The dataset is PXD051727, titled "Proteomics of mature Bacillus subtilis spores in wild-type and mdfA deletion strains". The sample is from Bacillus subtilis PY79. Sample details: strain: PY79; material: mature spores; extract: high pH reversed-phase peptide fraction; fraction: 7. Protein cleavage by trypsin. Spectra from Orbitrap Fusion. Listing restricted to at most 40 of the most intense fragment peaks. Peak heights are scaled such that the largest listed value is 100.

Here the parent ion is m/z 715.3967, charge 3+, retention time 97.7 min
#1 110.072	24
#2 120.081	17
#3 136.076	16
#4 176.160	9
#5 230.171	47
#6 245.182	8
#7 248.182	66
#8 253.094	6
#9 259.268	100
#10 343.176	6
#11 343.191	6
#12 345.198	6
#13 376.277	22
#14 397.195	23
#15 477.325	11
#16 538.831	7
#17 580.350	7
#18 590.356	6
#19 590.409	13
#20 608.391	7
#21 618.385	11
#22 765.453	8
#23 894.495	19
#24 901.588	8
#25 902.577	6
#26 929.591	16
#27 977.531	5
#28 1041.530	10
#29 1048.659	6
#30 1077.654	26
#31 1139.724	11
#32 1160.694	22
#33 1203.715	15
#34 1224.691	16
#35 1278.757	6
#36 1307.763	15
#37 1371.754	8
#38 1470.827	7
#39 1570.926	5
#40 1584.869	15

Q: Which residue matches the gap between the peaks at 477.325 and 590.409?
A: The observed gap, 113.084, agrees with the residue mass of leucine or isoleucine (L/I), 113.084.

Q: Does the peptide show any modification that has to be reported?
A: Yes, specifically a TMT 6/10/11-plex tag on the N-terminus, oxidation on M6 and a TMT 6/10/11-plex tag on K14.

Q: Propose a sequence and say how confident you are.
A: {"(+229.16)-FQLFEM(+15.99)PSETVLTK(+229.16)": 0.99}

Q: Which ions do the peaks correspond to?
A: y1 at 376.277, y2 at 477.325, y3 at 590.409, b3 at 618.385, b4 at 765.453, b5 at 894.495, b6 at 1041.530, b6-CH4SO at 977.531, Imm-F at 120.081, cleaved tag at 230.171

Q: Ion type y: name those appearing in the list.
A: y1, y2 and y3.

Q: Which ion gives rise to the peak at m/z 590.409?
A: The peak at m/z 590.409 is y3: the last 3 residues (LTK), charge 1+.